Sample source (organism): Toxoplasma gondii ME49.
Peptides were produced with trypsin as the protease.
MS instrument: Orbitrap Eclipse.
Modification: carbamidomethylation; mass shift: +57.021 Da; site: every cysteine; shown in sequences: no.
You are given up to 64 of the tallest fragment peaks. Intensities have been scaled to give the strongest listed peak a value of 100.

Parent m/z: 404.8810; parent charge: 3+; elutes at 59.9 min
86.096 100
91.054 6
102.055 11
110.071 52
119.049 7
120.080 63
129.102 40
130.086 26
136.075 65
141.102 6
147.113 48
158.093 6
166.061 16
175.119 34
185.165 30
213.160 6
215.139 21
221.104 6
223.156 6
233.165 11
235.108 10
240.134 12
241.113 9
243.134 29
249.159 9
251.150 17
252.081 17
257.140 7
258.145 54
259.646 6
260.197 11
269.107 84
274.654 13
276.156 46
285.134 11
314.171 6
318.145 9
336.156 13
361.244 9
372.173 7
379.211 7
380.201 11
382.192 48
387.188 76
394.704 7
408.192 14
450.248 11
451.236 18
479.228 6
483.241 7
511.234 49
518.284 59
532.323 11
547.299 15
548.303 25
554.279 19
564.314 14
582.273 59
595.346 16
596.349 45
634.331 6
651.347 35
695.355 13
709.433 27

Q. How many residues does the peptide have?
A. 10 residues.

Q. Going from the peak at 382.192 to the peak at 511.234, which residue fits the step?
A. The interval measures 129.042 and matches glutamate (E), residue mass 129.043.

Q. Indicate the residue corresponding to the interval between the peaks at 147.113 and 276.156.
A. They sit 129.043 apart, and that matches glutamate (E) (residue mass 129.043).

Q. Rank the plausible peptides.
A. MHLEALLEEK
Confidence in the match: near certain, 99%

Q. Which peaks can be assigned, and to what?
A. 147.113: y1 | 276.156: y2 | 518.284: y4 | 259.646: y4^2+ | 269.107: b2 | 382.192: b3 | 511.234: b4 | 582.273: b5 | 695.355: b6 | 129.102: y1-H2O | 130.086: y1-NH3 | 258.145: y2-H2O | 387.188: y3-H2O | 241.113: a2 | 483.241: a4 | 554.279: a5 | 215.139: internal-LE-CO | 223.156: internal-HL-CO | 243.134: internal-LE | 251.150: internal-HL | 314.171: internal-LEA | 86.096: imm(L/I) | 102.055: imm(E) | 110.071: imm(H)

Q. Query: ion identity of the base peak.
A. That's imm(L/I) at m/z 86.096, in other words the immonium ion of leucine or isoleucine.

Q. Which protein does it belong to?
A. DnaK family protein (TGME49_226830, S8F106), residues 391 to 400.

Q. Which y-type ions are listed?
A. y1, y2 and y4.